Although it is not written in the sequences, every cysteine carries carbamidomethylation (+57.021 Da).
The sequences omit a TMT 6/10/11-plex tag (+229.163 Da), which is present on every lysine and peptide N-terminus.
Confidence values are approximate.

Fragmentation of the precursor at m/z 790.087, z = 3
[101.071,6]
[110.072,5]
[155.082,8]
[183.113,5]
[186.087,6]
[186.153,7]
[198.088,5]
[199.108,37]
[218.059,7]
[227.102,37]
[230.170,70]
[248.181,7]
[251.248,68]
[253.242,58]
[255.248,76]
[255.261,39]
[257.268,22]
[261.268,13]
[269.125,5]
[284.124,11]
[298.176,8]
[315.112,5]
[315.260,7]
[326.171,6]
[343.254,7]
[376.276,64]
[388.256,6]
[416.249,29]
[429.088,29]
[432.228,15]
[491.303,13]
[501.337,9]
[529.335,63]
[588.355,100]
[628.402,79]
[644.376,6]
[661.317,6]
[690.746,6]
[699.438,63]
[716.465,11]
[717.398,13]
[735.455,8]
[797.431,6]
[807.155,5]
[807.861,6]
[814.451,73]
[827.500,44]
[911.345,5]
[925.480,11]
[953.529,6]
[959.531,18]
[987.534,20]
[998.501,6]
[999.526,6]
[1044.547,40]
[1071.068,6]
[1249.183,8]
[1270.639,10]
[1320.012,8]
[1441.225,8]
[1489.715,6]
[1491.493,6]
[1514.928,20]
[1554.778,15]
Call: WIVAQCGPEVGQPEPDK, almost certain
Modifications: only the fixed ones
Monoisotopic mass: 2367.2299 Da
Share of listed intensity explained: 62%
Protein: Transgelin (A0A3Q2DJT9)
Position in protein: 33-49
Species: Cyprinodon variegatus
Observed mass: 2367.239 Da
Order not shown by the fragments: P8-E9, G11-Q12
Ion assignments: 376.276 is y1 +K, 491.303 is y2 +D, 588.355 is y3 +P, 717.398 is y4 +E, 814.451 is y5 +P, 999.526 is y7 +GQ, 416.249 is b1 +W, 529.335 is b2 +I, 628.402 is b3 +V, 699.438 is b4 +A, 827.500 is b5 +Q, 987.534 is b6 +C, 1044.547 is b7 +G, 1270.639 is b9 +PE, 797.431 is y5-NH3, 925.480 is y6-NH3, 388.256 is a1, 501.337 is a2, 959.531 is a6, 155.082 is internal-GP, 186.087 is internal-GQ, 199.108 is internal-PE-CO, 218.059 is internal-CG, 227.102 is internal-PE, 284.124 is internal-GPE, 315.112 is internal-CGP, 326.171 is internal-PEV, 101.071 is Imm-Q, 230.170 is intact tag

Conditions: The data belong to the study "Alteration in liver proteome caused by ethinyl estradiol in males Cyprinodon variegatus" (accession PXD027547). Derived from Cyprinodon variegatus. Recorded for this sample: run type: fraction series; material: liver; sex: male; TMT mix: 5 ethinyl estradiol 100 ng/L pools and 5 solvent control (DMSO) pools; time: 7 days exposure. enzyme=trypsin. Instrument used: LTQ Orbitrap Elite.